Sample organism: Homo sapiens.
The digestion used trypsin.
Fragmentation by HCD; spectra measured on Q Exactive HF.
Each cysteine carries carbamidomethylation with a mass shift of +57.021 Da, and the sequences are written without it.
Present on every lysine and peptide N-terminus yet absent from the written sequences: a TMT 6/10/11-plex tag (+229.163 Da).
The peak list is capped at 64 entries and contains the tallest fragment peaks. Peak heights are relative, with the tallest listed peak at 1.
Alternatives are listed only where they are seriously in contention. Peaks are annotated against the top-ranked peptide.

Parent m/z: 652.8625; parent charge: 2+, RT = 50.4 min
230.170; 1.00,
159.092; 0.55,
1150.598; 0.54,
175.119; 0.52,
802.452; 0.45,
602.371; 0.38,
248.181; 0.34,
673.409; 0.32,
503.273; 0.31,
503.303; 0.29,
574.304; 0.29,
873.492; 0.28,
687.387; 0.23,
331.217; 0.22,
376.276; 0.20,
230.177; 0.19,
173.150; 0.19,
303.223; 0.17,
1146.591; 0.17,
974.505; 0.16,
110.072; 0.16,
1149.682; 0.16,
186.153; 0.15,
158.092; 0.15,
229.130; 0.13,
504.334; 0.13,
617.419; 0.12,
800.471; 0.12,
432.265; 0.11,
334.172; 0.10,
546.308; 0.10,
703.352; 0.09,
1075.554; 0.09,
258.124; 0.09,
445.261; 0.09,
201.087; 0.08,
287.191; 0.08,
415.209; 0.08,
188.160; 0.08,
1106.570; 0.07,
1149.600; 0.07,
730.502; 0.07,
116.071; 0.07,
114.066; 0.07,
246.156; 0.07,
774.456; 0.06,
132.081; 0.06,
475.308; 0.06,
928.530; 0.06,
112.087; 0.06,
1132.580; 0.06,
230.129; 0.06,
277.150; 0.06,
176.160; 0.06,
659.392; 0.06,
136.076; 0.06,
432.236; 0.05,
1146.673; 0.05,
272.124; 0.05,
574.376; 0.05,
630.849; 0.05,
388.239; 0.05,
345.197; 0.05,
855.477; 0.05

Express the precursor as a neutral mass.
1303.710 Da, where the mass equals 2 times (m/z − 1.00728).

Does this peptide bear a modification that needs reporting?
No, there is none to report.

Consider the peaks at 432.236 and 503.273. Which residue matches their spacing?
They sit 71.037 apart, and that matches alanine (A) (residue mass 71.037).

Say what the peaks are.
175.119 -> y1 +R, 246.156 -> y2 +A, 432.236 -> y3 +W, 503.273 -> y4 +A, 703.352 -> y6 +AE, 974.505 -> y9 +TAV, 331.217 -> b1 +T, 432.265 -> b2 +T, 503.303 -> b3 +A, 602.371 -> b4 +V, 673.409 -> b5 +A, 802.452 -> b6 +E, 873.492 -> b7 +A, 158.092 -> y1-NH3, 229.130 -> y2-NH3, 415.209 -> y3-NH3, 855.477 -> b7-H2O, 303.223 -> a1, 475.308 -> a3, 574.376 -> a4, 774.456 -> a6, 201.087 -> int. AE, 230.129 -> int. AW-CO, 258.124 -> int. AW, 272.124 -> int. AEA, 112.087 -> R-NH3 immonium, 159.092 -> W immonium, 230.170 -> tag ion

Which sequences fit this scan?
TTAVAEAWAR
Match probability: 0.99

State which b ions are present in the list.
b1, b2, b3, b4, b5, b6 and b7.